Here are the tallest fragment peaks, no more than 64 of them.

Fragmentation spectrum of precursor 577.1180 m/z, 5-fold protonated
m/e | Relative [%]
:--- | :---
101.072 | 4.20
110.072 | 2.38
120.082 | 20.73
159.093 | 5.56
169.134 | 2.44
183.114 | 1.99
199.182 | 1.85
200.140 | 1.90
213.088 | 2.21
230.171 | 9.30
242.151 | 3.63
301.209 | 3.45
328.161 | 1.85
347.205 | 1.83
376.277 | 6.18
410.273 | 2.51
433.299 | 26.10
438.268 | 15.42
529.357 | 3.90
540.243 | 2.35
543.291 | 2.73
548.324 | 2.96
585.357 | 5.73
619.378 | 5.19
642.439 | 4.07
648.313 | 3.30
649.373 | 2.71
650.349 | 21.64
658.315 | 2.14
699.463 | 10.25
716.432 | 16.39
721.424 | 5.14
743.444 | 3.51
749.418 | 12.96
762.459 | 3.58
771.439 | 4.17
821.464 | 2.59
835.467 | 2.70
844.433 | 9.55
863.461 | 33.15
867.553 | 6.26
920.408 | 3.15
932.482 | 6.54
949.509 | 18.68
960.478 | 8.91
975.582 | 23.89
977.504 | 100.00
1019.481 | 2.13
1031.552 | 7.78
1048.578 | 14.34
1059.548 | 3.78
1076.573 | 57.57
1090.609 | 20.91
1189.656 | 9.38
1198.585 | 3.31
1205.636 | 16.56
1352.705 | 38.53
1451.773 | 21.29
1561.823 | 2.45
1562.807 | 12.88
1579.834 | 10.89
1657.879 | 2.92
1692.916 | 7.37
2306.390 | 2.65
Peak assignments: y1 = 376.277, y2 = 433.299, y3 = 548.324, y4 = 649.373, y5 = 762.459, y7 = 975.582, y8 = 1090.609, y9 = 1205.636, y10 = 1352.705, y11 = 1451.773, y12 = 1579.834, y13 = 1692.916, b1 = 301.209, b2 = 438.268, b4 = 650.349, b5 = 749.418, b6 = 863.461, b7 = 977.504, b8 = 1076.573, b9 = 1189.656, y12-H2O = 1561.823, y12-NH3 = 1562.807, b7-NH3 = 960.478, b8-NH3 = 1059.548, a2 = 410.273, a5 = 721.424, a6 = 835.467, a7 = 949.509, a8 = 1048.578, int. PD = 213.088, int. LQ = 242.151, int. VNN = 328.161, int. PDVNN = 540.243, Q immonium = 101.072, H immonium = 110.072, F immonium = 120.082, intact tag = 230.171
Proposed peptide: [+229.1629]-AHPDVNNVLLQVFDDGRLTDGK[+229.1629] - secure, 99%
Elemental formula: C121[13C]8H207N33[15N]2O39
Calculated mass: 2880.5500 Da
Precursor error: +1.3 ppm
Explained intensity: 82%
Backbone bonds with an ion: 19 of 21
Source protein: ATP-dependent Clp protease ATP-binding subunit (clpC2, Q0K1F3)
Location: 709-730
Observed mass: 2880.554 Da
Residues whose order the peaks leave open: P3-D4, G16-R17

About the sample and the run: Sample organism: Cupriavidus necator H16. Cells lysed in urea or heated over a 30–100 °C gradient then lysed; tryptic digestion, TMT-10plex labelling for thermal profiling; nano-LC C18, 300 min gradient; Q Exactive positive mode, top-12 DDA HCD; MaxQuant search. The sample: strain: H16; material: cells. Proteins were cut into peptides with trypsin. Measured on Q Exactive. Fragments with a clear isotope pattern were recalculated as singly charged ions.